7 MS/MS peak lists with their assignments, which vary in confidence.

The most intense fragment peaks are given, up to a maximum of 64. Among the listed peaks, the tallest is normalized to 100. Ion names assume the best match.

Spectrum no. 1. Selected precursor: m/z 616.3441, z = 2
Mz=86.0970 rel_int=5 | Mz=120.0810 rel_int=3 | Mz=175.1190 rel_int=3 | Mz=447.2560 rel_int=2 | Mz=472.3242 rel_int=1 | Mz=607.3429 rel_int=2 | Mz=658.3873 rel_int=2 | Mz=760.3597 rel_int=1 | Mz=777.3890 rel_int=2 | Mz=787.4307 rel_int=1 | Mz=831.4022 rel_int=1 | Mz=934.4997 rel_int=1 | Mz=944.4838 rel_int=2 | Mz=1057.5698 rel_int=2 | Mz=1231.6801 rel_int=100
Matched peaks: 1231.6801 (parent), 86.0970 (immonium L/I), 175.1190 (y1), 120.0810 (immonium F), 658.3873 (y6), 944.4838 (b8), 1057.5698 (b9), 607.3429 (parent-H2O++), 787.4307 (y7), 934.4997 (y8), 831.4022 (b7), 760.3597 (b6), 472.3242 (y4)
Likeliest peptide: (fo)-RIFEGEALLR, moderate, 65% or something else, very low, 35%

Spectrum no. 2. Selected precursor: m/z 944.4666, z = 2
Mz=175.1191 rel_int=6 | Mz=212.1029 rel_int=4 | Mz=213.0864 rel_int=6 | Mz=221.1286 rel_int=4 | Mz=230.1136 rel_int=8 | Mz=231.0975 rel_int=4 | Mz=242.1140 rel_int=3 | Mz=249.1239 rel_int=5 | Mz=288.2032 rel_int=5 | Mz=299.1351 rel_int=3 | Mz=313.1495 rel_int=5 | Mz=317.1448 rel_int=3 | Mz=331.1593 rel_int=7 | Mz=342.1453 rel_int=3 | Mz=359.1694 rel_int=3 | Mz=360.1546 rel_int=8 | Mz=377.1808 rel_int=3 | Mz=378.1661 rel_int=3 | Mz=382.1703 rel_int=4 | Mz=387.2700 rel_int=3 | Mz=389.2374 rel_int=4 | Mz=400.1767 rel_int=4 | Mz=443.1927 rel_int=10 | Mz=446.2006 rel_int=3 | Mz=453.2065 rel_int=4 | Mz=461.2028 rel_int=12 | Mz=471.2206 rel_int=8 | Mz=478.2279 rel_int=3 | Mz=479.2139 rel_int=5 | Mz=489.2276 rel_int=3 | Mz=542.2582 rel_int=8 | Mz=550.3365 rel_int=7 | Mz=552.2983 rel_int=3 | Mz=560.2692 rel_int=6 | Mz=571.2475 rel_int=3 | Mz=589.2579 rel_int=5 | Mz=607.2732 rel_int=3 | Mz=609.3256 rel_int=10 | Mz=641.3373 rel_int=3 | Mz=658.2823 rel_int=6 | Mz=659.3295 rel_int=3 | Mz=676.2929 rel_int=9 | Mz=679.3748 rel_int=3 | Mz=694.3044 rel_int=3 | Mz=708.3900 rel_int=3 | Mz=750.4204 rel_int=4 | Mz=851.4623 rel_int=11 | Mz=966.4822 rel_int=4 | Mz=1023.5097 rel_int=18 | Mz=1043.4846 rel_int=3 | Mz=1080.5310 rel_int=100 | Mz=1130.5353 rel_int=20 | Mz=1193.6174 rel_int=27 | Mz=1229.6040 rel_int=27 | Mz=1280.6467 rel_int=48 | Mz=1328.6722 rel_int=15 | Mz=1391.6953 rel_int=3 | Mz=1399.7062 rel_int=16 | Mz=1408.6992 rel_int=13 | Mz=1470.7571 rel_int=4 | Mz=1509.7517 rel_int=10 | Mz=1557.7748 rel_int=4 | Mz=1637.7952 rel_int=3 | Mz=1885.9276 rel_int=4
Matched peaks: 1080.5310 (y10), 1280.6467 (y12), 1193.6174 (y11), 1023.5097 (y9), 1408.6992 (y13), 461.2028 (b4-H2O), 851.4623 (y7), 1509.7517 (y14), 676.2929 (b6-H2O), 360.1546 (b3-H2O), 230.1136 (internal-TQ), 550.3365 (y4), 213.0864 (b2-H2O), 175.1191 (y1), 479.2139 (b4), 589.2579 (b5-H2O), 288.2032 (y2), 249.1239 (internal-TF), 212.1029 (internal-TQ-H2O), 231.0975 (b2), 750.4204 (y6), 966.4822 (y8), 221.1286 (internal-TF-CO), 694.3044 (b6), 317.1448 (internal-TQS), 378.1661 (b3), 377.1808 (internal-FTQ), 299.1351 (internal-TQS-H2O), 359.1694 (internal-FTQ-H2O), 387.2700 (y3), 607.2732 (b5), 679.3748 (y5), 478.2279 (internal-TFTQ)
Likeliest peptide: ETFTQSIGGDTAEYVLR isolated at M+1, high, 90%

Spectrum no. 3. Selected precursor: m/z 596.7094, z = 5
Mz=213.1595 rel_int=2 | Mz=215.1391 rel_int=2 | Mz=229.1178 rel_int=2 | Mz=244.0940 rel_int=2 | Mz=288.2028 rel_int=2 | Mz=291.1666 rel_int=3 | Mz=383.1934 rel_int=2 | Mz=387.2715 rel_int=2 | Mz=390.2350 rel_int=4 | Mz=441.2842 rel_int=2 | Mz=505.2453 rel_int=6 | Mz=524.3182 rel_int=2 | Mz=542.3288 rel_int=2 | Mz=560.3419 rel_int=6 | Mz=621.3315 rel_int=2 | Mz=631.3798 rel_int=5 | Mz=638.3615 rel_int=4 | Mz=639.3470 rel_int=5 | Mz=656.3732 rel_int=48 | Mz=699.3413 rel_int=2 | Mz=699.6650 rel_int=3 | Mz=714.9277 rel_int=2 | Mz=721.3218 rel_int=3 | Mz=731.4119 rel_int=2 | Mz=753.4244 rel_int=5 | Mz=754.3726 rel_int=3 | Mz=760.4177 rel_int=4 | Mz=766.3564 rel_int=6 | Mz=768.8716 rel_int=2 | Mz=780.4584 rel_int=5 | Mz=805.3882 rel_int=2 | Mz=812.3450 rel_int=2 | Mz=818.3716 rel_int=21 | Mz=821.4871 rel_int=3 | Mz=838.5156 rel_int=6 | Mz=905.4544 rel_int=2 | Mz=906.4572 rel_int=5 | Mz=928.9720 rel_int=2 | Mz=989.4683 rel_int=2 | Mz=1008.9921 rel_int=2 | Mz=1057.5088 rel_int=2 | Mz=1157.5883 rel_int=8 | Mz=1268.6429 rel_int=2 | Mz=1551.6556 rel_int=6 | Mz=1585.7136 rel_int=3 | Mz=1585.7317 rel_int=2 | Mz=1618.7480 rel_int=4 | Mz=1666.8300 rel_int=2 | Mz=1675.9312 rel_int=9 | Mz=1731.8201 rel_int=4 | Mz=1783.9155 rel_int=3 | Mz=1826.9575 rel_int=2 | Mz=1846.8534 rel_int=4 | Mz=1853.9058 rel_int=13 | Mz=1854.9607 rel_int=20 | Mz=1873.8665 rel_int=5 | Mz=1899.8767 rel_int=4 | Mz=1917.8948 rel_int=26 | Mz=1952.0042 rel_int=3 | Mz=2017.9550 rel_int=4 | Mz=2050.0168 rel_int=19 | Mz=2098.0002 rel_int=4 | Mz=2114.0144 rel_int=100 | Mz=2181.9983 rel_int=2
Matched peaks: none made
Likeliest peptide: no confident match

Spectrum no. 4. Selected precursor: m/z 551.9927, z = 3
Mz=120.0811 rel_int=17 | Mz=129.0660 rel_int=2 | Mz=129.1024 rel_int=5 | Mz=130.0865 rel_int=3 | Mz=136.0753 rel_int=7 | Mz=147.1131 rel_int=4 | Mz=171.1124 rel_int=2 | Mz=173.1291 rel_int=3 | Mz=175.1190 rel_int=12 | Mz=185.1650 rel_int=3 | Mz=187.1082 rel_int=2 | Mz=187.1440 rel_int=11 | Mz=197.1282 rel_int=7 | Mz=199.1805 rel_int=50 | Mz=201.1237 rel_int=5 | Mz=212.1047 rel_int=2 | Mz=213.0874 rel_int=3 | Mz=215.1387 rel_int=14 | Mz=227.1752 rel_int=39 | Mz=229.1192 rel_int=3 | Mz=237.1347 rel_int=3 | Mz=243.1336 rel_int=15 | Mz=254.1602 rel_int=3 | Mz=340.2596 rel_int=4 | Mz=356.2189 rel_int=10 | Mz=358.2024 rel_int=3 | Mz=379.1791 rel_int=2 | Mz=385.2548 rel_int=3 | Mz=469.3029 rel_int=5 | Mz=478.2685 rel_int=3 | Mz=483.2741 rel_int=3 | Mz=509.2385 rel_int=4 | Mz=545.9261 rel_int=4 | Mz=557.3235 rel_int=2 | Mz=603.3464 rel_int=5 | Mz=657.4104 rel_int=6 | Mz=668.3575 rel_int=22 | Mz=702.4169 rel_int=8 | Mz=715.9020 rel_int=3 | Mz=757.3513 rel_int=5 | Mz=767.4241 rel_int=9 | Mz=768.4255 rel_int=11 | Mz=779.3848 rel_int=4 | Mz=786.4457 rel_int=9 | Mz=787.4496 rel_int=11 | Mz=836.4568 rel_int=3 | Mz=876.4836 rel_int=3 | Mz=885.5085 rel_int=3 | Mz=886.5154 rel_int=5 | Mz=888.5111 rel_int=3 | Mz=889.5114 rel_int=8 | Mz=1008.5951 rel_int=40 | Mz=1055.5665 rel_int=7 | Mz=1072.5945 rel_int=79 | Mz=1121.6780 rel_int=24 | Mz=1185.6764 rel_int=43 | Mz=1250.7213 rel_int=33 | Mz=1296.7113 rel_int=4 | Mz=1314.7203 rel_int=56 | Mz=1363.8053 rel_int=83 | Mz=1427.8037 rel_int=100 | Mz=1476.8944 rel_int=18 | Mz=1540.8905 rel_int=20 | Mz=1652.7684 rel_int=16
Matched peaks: 1427.8037 (y12), 1363.8053 (y12-CH4SO), 1072.5945 (y9), 1314.7203 (y11), 199.1805 (a2), 1185.6764 (y10), 1008.5951 (y9-CH4SO), 227.1752 (b2), 1250.7213 (y11-CH4SO), 1121.6780 (y10-CH4SO), 1540.8905 (y13), 1476.8944 (y13-CH4SO), 243.1336 (internal-LE), 215.1387 (internal-LE-CO), 175.1190 (y1), 356.2189 (internal-LLE), 1055.5665 (y9-NH3), 469.3029 (b4), 1296.7113 (y11-H2O), 340.2596 (b3), 254.1602 (internal-RP), 385.2548 (y3)
Likeliest peptide: ILLELPTSM(ox)VRPLR, low, 40% or something else, low, 60%

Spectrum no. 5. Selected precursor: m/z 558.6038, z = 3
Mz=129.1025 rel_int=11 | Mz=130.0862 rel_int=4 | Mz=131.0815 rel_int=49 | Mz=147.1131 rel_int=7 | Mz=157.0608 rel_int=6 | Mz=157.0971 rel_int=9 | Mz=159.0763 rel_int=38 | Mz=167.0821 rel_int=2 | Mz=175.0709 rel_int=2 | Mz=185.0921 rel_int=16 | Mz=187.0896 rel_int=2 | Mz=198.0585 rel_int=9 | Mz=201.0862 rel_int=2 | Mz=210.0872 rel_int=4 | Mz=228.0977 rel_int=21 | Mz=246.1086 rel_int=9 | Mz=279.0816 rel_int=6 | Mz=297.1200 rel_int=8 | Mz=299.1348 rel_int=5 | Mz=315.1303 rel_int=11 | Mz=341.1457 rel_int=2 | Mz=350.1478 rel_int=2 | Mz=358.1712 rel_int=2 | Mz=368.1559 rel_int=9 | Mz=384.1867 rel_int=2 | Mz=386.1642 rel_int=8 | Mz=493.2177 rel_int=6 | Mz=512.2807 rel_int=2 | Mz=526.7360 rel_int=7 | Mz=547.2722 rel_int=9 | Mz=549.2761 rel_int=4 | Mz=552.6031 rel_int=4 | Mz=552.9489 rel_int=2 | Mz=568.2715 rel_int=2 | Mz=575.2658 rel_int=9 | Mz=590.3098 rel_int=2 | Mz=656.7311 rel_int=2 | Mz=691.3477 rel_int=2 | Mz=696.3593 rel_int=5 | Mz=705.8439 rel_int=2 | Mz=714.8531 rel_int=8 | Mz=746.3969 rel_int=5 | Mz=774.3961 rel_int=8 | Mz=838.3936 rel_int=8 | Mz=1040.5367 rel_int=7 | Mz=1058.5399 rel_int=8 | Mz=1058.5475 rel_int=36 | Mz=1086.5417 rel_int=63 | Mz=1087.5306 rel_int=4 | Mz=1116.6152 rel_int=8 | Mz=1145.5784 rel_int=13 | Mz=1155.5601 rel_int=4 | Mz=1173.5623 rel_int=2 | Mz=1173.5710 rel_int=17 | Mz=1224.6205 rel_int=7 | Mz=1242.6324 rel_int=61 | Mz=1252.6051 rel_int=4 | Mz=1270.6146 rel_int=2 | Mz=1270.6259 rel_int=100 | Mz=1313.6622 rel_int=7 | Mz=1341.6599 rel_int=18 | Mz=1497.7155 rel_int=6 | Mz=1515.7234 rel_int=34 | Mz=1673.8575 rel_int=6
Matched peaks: 1270.6259 (y12), 131.0815 (a2), 159.0763 (b2), 1058.5475 (y10), 1515.7234 (y15), 228.0977 (b3-H2O), 1341.6599 (y13), 1173.5710 (y11), 185.0921 (internal-PS), 129.1025 (y1-H2O), 315.1303 (b4-H2O), 157.0971 (internal-PS-CO), 246.1086 (b3), 547.2722 (y5), 386.1642 (b5-H2O), 714.8531 (y14++), 147.1131 (y1), 1040.5367 (y10-H2O), 157.0608 (internal-SS-H2O), 1497.7155 (y15-H2O), 746.3969 (y7), 1252.6051 (y12-H2O), 130.0862 (y1-NH3), 552.6031 (parent-H2O+++), 1155.5601 (y11-H2O), 167.0821 (internal-PS-H2O), 384.1867 (internal-PSQA), 705.8439 (y14-H2O++), 175.0709 (internal-SS), 512.2807 (internal-PSQAK)
Likeliest peptide: SASSAPS(fo)PSQAKPSSEK, low, 60% or SASSAPSPSQAKPS(fo)SEK, very low, 10% or SASSAPSPSQAKPSS(fo)EK, very low, 10% or something else, very low, 20%
Positional isomers that this scan does not fully resolve.

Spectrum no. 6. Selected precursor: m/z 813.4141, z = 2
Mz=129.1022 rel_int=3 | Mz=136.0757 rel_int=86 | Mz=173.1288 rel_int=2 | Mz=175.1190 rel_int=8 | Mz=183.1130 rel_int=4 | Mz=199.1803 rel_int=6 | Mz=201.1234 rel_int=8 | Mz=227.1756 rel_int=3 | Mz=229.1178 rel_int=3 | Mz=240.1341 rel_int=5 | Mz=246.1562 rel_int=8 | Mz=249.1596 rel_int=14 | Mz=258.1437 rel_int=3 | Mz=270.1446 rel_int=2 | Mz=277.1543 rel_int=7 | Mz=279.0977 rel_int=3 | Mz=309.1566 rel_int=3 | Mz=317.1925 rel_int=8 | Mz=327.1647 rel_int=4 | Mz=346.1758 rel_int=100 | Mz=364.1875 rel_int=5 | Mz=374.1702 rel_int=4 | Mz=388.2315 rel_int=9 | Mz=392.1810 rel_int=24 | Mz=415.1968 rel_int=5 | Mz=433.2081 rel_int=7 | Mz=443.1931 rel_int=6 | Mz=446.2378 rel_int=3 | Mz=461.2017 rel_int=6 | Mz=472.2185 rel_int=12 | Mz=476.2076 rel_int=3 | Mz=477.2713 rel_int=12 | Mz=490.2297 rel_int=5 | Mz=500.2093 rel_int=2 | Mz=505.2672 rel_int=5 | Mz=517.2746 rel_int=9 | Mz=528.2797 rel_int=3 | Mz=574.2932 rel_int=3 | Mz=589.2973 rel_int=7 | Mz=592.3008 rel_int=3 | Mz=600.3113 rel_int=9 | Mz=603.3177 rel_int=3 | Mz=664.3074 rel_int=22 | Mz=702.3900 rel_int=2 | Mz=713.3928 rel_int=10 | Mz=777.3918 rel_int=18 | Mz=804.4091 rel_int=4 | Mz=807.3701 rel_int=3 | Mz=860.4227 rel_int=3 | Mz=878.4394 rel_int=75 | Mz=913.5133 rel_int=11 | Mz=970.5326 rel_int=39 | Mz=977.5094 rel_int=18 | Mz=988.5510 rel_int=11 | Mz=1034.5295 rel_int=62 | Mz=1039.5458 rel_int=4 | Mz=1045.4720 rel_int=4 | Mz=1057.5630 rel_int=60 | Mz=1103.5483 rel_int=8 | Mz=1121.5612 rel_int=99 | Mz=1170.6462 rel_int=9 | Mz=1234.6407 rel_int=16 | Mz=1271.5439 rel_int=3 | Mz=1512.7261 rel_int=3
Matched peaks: 1121.5612 (y11), 136.0757 (immonium Y), 878.4394 (y8), 1034.5295 (y10), 1057.5630 (y11-CH4SO), 970.5326 (y10-CH4SO), 392.1810 (b3), 664.3074 (y6), 777.3918 (y7), 977.5094 (y9), 1234.6407 (y12), 249.1596 (internal-YL-CO), 477.2713 (a4), 913.5133 (y9-CH4SO), 713.3928 (y7-CH4SO), 388.2315 (y4), 600.3113 (y6-CH4SO), 1170.6462 (y12-CH4SO), 517.2746 (y5), 175.1190 (y1), 1103.5483 (y11-H2O), 317.1925 (y3), 201.1234 (a2), 246.1562 (y2), 277.1543 (internal-YL), 505.2672 (b4), 240.1341 (internal-LSG-H2O), 364.1875 (a3), 374.1702 (b3-H2O), 804.4091 (parent-H2O++), 258.1437 (internal-LSG), 279.0977 (internal-S(fo)Y), 229.1178 (b2), 860.4227 (y8-H2O), 1512.7261 (y14), 592.3008 (b5)
Likeliest peptide: LS(fo)YLSGVTIM(ox)EAAAR, low, 45% or (fo)-LSYLSGVTIM(ox)EAAAR, very low, 30% or something else, very low, 25%
Positional isomers that this scan does not fully resolve.

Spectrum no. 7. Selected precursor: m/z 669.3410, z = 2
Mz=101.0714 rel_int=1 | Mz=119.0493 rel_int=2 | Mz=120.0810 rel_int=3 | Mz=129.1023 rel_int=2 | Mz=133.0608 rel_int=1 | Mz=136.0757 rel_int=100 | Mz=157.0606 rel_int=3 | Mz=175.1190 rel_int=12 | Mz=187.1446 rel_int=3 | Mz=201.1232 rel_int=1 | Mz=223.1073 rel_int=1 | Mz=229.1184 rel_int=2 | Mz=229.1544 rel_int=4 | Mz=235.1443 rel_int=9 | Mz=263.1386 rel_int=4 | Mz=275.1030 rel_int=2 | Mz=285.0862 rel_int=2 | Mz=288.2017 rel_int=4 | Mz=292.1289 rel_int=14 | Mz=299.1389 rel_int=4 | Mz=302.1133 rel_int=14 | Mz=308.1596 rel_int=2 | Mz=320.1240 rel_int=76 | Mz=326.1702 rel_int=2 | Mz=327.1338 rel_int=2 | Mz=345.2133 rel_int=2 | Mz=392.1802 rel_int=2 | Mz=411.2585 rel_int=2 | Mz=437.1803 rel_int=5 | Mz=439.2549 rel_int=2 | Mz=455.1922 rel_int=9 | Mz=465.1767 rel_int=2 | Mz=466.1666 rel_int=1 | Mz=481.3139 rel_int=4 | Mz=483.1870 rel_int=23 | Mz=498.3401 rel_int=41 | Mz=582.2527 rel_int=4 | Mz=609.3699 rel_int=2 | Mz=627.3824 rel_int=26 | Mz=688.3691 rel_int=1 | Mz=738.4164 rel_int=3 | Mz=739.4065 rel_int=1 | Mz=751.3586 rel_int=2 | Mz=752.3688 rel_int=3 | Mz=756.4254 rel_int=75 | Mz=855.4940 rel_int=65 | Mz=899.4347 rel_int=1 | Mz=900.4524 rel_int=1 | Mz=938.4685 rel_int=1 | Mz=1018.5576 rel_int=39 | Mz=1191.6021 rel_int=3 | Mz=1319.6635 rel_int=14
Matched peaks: 136.0757 (immonium Y), 320.1240 (b2), 756.4254 (y6), 855.4940 (y7), 498.3401 (y4), 1018.5576 (y8), 627.3824 (y5), 483.1870 (b3), 302.1133 (b2-H2O), 292.1289 (a2), 175.1190 (y1), 235.1443 (internal-YV-CO), 455.1922 (a3), 582.2527 (b4), 263.1386 (internal-YV), 299.1389 (internal-YY-CO), 481.3139 (y4-NH3), 288.2017 (y2), 738.4164 (y6-H2O), 157.0606 (b1), 327.1338 (internal-YY), 465.1767 (b3-H2O), 609.3699 (y5-H2O), 392.1802 (internal-YVE), 229.1184 (internal-VE), 201.1232 (internal-VE-CO), 101.0714 (immonium Q)
Likeliest peptide: (fo)-QYYVEEPLLR, high, 85% or something else, very low, 15%

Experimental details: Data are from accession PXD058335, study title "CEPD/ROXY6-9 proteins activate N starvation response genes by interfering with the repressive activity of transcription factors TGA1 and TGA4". Sample species: Arabidopsis thaliana. Proteins were digested with trypsin. Run on Q Exactive HF. These are deconvoluted peaks, so an ion of higher charge, the precursor included, can appear at its 1+ m/z.